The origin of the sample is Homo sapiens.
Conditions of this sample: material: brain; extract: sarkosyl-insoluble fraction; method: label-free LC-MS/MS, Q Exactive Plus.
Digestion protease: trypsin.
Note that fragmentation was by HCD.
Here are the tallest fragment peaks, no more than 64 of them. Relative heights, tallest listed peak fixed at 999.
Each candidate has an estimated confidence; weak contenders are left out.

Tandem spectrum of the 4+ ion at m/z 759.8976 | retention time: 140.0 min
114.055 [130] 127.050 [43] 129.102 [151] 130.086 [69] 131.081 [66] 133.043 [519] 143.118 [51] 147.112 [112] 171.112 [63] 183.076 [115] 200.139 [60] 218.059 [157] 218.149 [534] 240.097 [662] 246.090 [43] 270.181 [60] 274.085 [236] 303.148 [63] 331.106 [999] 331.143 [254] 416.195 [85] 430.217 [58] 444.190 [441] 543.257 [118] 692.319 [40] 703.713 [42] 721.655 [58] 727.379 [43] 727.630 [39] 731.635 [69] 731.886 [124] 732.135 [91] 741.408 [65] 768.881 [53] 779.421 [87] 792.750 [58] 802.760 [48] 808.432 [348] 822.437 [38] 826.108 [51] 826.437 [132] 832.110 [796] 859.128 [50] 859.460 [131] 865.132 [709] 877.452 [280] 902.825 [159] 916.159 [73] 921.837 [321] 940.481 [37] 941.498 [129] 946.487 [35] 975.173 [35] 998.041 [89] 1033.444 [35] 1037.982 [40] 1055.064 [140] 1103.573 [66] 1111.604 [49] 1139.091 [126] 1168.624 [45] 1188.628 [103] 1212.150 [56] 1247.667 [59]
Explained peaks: 114.055 b1 | 129.102 y1-18 | 130.086 y1-17 | 133.043 C(cam) immonium | 143.118 int GL-28 | 147.112 y1 | 171.112 int GL | 200.139 y2-18 | 218.059 int C[+57.0215]G | 218.149 y2 | 246.090 a2 | 270.181 int GLV | 274.085 b2 | 331.106 b3 | 331.143 int C[+57.0215]GL | 416.195 a4 | 444.190 b4 | 543.257 b5 | 703.713 y19^3 | 727.379 y13-17^2 | 731.635 y27^4 | 731.886 y27^4 isotope | 732.135 y27^4 2nd isotope | 741.408 y20^3 | 779.421 y21^3 | 808.432 y22^3 | 832.110 y23^3 | 865.132 y24^3 | 877.452 y16^2 | 902.825 y25^3 | 921.837 y26^3 | 940.481 b26^3 | 941.498 y17^2 | 975.173 y27^3 | 998.041 y18^2 | 1055.064 y19^2 | 1111.604 y20^2 | 1168.624 y21^2 | 1212.150 y22^2 | 1247.667 y23^2
Candidate: [+42.0106]-AC[+57.0215]GLVASNLNLKPGEC[+57.0215]LRVRGEVAPDAK (99%)
PTMs: acetylation on the N-terminus, carbamidomethylation on C2 and carbamidomethylation on C16
Formula: C128H218N40O41S2
Monoisotopic mass: 3035.5645 Da
Precursor error: -1.0 ppm
Cleavages seen: 14 of 27
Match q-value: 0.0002
Source protein: Galectin-1 (LGALS1, P09382)
Residues: 2-29
Taxon: Homo sapiens
Neutral mass: 3035.561 Da
Residues whose order the peaks leave open: P13-D26